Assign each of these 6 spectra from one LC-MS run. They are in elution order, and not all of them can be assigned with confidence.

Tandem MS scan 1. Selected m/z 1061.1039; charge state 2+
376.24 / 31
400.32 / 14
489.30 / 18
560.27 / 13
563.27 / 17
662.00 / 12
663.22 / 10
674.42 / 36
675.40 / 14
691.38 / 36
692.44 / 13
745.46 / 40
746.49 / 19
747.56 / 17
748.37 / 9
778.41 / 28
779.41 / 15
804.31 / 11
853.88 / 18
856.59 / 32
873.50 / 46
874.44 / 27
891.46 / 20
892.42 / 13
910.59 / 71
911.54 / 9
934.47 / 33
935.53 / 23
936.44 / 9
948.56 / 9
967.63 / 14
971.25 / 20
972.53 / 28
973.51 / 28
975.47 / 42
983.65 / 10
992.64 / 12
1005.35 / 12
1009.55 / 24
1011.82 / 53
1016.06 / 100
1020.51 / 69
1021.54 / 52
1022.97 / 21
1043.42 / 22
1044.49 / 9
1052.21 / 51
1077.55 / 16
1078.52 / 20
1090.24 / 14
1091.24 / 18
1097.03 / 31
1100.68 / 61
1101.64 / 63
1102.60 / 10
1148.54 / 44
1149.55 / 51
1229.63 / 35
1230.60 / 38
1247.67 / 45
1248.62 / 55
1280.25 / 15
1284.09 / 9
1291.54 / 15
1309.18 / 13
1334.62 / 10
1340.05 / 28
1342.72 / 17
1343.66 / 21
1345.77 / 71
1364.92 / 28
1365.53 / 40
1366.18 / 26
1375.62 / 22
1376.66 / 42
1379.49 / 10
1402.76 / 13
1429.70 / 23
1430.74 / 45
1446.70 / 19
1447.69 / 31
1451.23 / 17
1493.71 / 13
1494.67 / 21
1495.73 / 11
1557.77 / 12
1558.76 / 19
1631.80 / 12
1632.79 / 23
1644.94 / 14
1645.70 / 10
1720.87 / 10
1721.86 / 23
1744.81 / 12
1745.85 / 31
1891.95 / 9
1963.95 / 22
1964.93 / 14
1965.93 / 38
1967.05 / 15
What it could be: {"[+229.1629]-GIYQ[+0.9840]SLEGAVQAGQLK[+229.1629]": 0.45, "[+229.1629]-GIYQSLEGAVQ[+0.9840]AGQLK[+229.1629]": 0.25, "[+229.1629]-GIYQSLEGAVQAGQLK[+229.1629] picked at isotope +1": 0.20, "[+229.1629]-GIYQSLEGAVQAGQ[+0.9840]LK[+229.1629]": 0.05}
Peak identities, assuming the first:
ion	m/z
y1	376.24
b2	400.32
y2	489.30
b3	563.27
y4	674.42
y5	745.46
y5 M+1	746.49
b5	779.41
y6	873.50
b6	892.42
y7	972.53
precursor-H2O++	1052.21
b8	1078.52
y9	1100.68
b9	1149.55
y10	1229.63
b10-H2O	1230.60
b10	1248.62
y11	1342.72
b11	1376.66
y12 or b12-H2O	1429.70
b12-NH3	1430.74
b12	1447.69
y13	1558.76
b14	1632.79
y14	1721.86
b15	1745.85

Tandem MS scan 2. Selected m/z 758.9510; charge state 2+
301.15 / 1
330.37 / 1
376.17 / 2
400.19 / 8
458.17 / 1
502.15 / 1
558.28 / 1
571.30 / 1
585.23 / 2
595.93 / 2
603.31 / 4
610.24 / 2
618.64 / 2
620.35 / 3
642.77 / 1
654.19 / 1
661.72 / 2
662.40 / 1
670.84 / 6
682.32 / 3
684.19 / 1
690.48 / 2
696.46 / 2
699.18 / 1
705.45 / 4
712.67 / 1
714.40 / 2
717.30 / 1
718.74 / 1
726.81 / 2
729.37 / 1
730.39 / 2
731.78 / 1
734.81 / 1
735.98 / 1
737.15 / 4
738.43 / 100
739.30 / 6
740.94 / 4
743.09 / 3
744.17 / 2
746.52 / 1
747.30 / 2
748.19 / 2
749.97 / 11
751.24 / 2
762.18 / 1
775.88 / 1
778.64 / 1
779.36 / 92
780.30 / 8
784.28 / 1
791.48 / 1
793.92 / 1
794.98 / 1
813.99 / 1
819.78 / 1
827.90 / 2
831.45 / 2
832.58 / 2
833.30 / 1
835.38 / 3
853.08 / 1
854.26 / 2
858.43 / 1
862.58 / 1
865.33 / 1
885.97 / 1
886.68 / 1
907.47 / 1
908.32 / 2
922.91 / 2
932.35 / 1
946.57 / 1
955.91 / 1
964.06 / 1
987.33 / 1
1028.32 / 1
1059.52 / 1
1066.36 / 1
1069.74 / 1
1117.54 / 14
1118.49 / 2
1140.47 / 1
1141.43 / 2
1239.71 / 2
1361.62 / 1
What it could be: {"[+229.1629]-AVPLQPPPPLTSA": 0.99}
Peak identities:
ion	m/z
b2	400.19
y7	682.32
b5	738.43
b5 M+1	739.30
precursor-H2O++	749.97
y8	779.36
y8 M+1	780.30
b6	835.38
y11	1117.54
y11 M+1	1118.49

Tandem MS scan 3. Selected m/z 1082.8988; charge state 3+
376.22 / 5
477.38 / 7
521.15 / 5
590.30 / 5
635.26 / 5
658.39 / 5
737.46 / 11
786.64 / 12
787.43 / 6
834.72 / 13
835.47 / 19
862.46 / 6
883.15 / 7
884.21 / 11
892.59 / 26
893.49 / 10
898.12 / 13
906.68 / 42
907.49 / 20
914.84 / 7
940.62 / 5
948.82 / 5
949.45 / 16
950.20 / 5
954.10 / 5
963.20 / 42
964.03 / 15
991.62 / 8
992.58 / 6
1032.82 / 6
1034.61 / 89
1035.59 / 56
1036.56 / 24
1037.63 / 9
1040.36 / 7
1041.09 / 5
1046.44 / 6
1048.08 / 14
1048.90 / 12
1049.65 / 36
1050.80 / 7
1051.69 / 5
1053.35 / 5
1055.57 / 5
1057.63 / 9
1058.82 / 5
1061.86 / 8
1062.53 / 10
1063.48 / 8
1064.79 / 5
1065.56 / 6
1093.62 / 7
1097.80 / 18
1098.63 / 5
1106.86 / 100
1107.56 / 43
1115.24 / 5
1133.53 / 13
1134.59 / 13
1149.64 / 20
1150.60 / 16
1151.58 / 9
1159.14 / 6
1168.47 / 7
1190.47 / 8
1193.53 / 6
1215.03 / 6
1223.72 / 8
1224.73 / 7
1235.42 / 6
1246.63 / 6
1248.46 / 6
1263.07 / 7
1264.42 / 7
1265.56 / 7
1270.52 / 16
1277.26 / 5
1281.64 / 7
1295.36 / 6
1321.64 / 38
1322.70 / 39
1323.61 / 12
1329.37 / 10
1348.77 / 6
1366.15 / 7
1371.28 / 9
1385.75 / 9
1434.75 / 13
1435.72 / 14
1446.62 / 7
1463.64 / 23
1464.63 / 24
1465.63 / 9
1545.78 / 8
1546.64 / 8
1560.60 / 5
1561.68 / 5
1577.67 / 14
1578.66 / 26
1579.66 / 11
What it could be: {"[+229.1629]-GNSGLGFSIAGGTDN[+0.9840]PHIGDDPSIFITK[+229.1629]": 0.50}
Peak identities:
ion	m/z
y1	376.22
y2	477.38
y3	590.30
b5	658.39
y4	737.46
y12++	786.64
b7	862.46
y14++	892.59
b17-H2O++	898.12
b17++	906.68
b8	949.45
b18++	963.20
y7	1034.61
y7 M+1	1035.59
b20++	1049.65
y18++	1057.63
b9	1062.53
b9 M+1	1063.48
b21++	1106.86
b10	1133.53
y8	1149.64
y8 M+1	1150.60
y10	1321.64
y10 M+1	1322.70
b25++	1329.37
b13	1348.77
y25-H2O++	1371.28
b26++	1385.75
y11	1434.75
b14-NH3	1446.62
b14	1463.64
b14 M+1	1464.63
b15-NH3	1561.68
b15	1578.66
b15 M+1	1579.66

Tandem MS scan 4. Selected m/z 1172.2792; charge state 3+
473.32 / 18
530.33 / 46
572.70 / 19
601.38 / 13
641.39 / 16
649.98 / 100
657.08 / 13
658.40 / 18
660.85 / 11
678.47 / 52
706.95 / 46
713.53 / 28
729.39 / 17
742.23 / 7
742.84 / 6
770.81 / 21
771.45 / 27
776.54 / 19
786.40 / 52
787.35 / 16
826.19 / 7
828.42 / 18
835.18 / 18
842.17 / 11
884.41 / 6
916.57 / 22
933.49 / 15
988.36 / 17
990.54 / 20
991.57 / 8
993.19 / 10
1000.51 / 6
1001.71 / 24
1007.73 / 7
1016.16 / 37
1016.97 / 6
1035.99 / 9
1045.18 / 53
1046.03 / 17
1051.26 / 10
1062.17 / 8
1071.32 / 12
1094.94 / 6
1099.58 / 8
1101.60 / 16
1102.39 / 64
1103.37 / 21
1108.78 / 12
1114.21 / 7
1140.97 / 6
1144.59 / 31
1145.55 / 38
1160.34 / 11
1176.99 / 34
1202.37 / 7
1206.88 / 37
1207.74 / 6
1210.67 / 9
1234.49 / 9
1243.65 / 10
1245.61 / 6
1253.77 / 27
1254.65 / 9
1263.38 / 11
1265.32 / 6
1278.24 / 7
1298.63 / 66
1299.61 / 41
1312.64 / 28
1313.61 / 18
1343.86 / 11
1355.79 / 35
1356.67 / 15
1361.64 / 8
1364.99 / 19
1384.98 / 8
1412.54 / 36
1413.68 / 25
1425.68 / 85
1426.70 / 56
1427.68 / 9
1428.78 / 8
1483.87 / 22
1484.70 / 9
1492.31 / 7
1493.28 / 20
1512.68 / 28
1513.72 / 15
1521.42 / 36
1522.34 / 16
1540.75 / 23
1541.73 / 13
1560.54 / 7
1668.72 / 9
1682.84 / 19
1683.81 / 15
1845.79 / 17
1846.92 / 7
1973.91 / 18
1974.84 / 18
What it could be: {"[+229.1629]-ELEQVC[+57.0215]NPIISGLYQGAGGPGPGGFGAQGPK[+229.1629] picked at isotope +1": 0.80, "[+229.1629]-ELEQVC[+57.0215]N[+0.9840]PIISGLYQGAGGPGPGGFGAQGPK[+229.1629]": 0.05}
Peak identities, assuming the first:
ion	m/z
y2	473.32
y3	530.33
y11++ or b3	601.38
y12++	649.98
y4	658.40
y13++	678.47
y14++	706.95
y5	729.39
y15++	742.23
y16++	770.81
y6	786.40
y6 M+1	787.35
b5	828.42
y17++	835.18
y18++	916.57
y7	933.49
b6	988.36
y8	990.54
y8 M+1	991.57
y20++	1001.71
b16++	1016.16
y21-H2O++	1035.99
y21++	1045.18
b19-H2O++	1099.58
y22++	1101.60
b7	1102.39
b7 M+1	1103.37
b19++	1108.78
y10	1144.59
y24++	1206.88
b23-H2O++	1253.77
y12	1298.63
y12 M+1	1299.61
b9	1312.64
b9 M+1	1313.61
y26++	1343.86
y13 or b25-H2O++	1355.79
y14	1412.54
y14 M+1	1413.68
b10	1425.68
b10 M+1	1426.70
b28-H2O++ or y15	1483.87
b11	1512.68
b11 M+1	1513.72
b29++	1521.42
y16	1540.75
y16 M+1	1541.73
y17	1668.72
b13	1682.84
b13 M+1	1683.81
b14	1845.79
b14 M+1	1846.92
b15	1973.91
b15 M+1	1974.84

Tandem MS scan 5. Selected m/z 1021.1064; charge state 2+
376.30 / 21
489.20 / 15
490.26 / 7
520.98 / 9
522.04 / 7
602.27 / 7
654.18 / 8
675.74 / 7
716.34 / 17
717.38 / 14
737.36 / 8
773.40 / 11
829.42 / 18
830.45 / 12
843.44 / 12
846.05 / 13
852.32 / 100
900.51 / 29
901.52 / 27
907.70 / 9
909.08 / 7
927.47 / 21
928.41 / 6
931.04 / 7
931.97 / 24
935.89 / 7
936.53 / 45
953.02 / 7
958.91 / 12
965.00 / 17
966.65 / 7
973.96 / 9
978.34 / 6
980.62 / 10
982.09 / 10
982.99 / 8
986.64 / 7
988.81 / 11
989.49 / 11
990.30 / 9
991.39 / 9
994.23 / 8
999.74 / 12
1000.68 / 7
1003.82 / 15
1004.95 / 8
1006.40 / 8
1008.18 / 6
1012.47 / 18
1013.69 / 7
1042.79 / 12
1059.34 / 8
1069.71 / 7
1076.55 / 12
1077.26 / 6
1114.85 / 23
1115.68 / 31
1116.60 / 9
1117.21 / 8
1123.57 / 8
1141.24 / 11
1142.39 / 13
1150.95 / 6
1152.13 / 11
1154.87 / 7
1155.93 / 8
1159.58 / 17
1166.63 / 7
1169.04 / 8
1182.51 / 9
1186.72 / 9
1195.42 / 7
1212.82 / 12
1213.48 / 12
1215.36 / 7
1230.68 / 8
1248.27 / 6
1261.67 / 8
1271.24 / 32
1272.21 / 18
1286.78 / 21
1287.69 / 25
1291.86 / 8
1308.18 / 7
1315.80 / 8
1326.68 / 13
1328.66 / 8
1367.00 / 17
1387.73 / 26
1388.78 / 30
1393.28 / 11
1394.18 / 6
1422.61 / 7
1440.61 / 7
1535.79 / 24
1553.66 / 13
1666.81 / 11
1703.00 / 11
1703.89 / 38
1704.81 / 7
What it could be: {"IGPAPAFTGDTIALNIIK[+229.1629]": 0.90}
Peak identities:
ion	m/z
y1	376.30
y2 or b6-H2O	489.20
y3	602.27
b7	654.18
y4	716.34
b8-H2O	737.36
y5	829.42
y5 M+1	830.45
y14++	852.32
y6	900.51
b10	927.47
b10 M+1	928.41
y16++	936.53
y8	1114.85
b12-H2O	1123.57
y10	1286.78
y11	1387.73
b15-NH3	1422.61
b16-NH3	1535.79
y14	1703.00

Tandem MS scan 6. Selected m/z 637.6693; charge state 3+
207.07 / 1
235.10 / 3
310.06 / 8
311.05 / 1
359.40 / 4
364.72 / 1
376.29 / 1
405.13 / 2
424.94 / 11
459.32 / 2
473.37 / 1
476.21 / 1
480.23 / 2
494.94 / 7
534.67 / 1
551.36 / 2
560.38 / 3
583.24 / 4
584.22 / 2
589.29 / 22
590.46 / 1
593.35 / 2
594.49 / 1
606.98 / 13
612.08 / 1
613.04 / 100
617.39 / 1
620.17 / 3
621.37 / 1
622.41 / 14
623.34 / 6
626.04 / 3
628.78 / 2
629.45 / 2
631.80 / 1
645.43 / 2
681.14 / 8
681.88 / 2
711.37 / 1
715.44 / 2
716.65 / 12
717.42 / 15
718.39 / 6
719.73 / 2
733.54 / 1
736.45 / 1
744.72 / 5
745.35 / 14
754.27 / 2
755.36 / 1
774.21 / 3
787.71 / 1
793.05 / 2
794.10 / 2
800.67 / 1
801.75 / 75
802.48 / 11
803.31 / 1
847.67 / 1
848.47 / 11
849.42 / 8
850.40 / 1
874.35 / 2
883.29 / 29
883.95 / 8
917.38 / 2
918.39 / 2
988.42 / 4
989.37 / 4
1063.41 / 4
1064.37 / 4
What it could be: {"[+229.1629]-VFLQMPSEQAAGLYAG": 0.90}
Peak identities:
ion	m/z
y3	310.06
b5++	424.94
y5	480.23
y6	551.36
b3	589.29
b3 M+1	590.46
y7	622.41
y7 M+1	623.34
b9++	645.43
b10++	681.14
b11++	716.65
b4	717.42
b4 M+1	718.39
b12++	745.35
b13++	801.75
b5	848.47
b14++	883.29
y11	1063.41

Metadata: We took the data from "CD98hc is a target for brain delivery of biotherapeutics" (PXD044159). The sample was sourced from Homo sapiens. Digestion was done with trypsin. MS2 spectra: CID, acquired on Orbitrap Fusion. MS2 resolution: low (0.5 m/z tolerance).